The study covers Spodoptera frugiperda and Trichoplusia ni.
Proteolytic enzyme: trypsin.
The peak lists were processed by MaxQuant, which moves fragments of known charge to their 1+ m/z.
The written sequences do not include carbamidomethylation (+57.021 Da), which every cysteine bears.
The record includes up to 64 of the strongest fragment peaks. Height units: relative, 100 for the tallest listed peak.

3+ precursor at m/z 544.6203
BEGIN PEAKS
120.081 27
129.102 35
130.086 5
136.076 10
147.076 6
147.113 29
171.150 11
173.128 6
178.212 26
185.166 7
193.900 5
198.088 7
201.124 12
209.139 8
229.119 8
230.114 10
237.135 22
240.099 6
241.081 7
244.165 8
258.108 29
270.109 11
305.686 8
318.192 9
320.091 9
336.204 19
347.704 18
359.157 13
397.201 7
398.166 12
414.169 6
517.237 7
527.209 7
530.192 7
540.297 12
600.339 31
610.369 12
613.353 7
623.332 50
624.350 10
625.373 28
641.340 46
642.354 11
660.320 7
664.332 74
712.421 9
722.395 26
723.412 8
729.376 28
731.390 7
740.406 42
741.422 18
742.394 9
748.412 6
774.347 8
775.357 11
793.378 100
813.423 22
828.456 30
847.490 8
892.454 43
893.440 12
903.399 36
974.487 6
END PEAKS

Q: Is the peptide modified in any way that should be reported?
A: Affirmative: oxidation on M11.

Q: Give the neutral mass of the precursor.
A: A neutral mass of 1630.839 Da follows from (m/z − 1.00728) × 3.

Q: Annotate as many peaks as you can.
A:
120.081	immonium F
129.102	y1-H2O
130.086	y1-NH3
147.113	y1
173.128	y3++
201.124	internal TV
209.139	a2
229.119	internal VE
237.135	b2
318.192	b3-H2O
320.091	internal GM[Oxidation]D
336.204	b3
540.297	b5
600.339	y6-CH4SO
623.332	b6-H2O
641.340	b6
664.332	y6
722.395	b7-H2O
729.376	y7-CH4SO
740.406	b7
775.357	y7-H2O
793.378	y7
892.454	y8
974.487	y9-NH3

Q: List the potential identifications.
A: HVVFGTVVEGM[Oxidation]DVVK
How sure: 0.99
Also possible: none